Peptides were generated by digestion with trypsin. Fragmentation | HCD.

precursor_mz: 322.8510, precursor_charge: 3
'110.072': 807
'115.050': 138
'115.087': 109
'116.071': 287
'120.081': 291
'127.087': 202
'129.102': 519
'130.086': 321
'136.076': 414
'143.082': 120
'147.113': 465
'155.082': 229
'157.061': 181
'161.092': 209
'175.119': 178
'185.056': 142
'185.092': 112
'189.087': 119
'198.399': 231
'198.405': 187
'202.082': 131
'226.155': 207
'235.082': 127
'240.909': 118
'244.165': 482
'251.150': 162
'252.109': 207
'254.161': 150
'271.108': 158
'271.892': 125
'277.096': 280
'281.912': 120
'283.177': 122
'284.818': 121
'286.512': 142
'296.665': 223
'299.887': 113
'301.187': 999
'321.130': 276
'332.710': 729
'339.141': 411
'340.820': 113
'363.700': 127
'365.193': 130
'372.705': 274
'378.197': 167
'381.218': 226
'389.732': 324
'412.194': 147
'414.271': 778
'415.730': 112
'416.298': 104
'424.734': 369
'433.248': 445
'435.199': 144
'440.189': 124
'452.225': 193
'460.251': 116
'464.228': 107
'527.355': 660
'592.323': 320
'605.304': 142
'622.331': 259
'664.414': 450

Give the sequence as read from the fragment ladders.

Precursor m/z = 322.8510, charge = 3+, neutral mass = 965.531 Da.

We read the y series from the C-terminus, starting from water plus a proton (19.018):
y1 147.113: +128.095 = K
y2 244.165: +97.052 = P
y3 301.187: +57.022 = G
y4 414.271: +113.084 = L/I
y5 527.355: +113.084 = L/I
y6 664.414: +137.059 = H
What is left from the last y ion to MH+: 302.12 = an unread stretch

b series, read from the N-terminus, starting from a proton (1.007):
b2 189.087: +188.080 = perhaps G + M, or S + T (order unknown)
b4 440.189: +251.102 = perhaps H + N (order unknown)

Given the precursor mass, the b ion at 189.087 and the y ion at 664.414 break bonds that are 114.04 apart: N

These steps get as far as [gap 188.080]NHLLGPK, leaving the gaps open. Mass does not tell L from I, so L stands for either.

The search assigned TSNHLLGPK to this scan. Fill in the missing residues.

TS accounts for the 188.080 gap (calc. 188.080).
Total: 965.529 Da calculated, 965.531 Da from the precursor.

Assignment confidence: very strong
Identified fragments:
m/z 147.11: y1
m/z 244.17: y2
m/z 301.19: y3
m/z 414.27: y4
m/z 527.36: y5
m/z 664.41: y6
m/z 332.71: y6^2
m/z 389.73: y7^2
m/z 433.25: y8^2
m/z 189.09: b2
m/z 440.19: b4
m/z 129.10: y1-H2O
m/z 130.09: y1-NH3
m/z 226.16: y2-H2O
m/z 283.18: y3-H2O
m/z 381.22: y7-NH3^2
m/z 424.73: y8-NH3^2
m/z 161.09: a2
m/z 412.19: a4
m/z 127.09: int. GP-CO
m/z 155.08: int. GP
m/z 202.08: int. SN
m/z 251.15: int. HL
m/z 252.11: int. NH
m/z 321.13: int. SNH-H2O
m/z 339.14: int. SNH
m/z 365.19: int. NHL
m/z 452.23: int. SNHL
m/z 110.07: immonium H